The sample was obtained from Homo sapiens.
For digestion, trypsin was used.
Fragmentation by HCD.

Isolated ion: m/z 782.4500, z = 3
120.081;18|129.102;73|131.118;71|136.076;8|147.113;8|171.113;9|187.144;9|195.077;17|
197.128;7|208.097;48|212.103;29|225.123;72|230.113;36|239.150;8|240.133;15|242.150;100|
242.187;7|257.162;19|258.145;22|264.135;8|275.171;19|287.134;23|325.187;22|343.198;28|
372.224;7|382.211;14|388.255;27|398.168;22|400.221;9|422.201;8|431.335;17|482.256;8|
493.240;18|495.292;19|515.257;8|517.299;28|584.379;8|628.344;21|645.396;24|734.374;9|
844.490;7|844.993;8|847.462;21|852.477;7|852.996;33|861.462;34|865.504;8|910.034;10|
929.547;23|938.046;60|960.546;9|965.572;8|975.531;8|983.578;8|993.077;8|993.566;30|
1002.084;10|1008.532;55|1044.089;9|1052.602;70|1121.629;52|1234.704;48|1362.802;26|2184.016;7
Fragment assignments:
mz,ion
120.081,imm(F)
129.102,y1-18
147.113,y1
171.113,internal GL
212.103,internal QT-18
225.123,b2-17
230.113,internal QT
242.150,b2
242.187,internal LK
257.162,y2-18
258.145,y2-17
275.171,y2
287.134,internal TQG
325.187,b3-18
343.198,b3
388.255,y3
400.221,internal TQGL
517.299,y4
645.396,y5
844.490,y15-17^2+
844.993,y15-17^2+ iso1
852.996,y15^2+
861.462,y7
929.547,y17-17^2+
938.046,y17^2+
993.077,y18-18^2+
993.566,y18-17^2+
1002.084,y18^2+
1008.532,y8
1044.089,y19-17^2+
1052.602,y19^2+
1121.629,y9
1234.704,y10
1362.802,y11
Matches:
#1 LQTQGLGTALKILFSEKEIQK (very strong)
Error: -3.6 ppm
Protein: ERO1-like protein beta (ERO1B, Q86YB8)
Residues: 402-422
Measured neutral mass: 2344.328 Da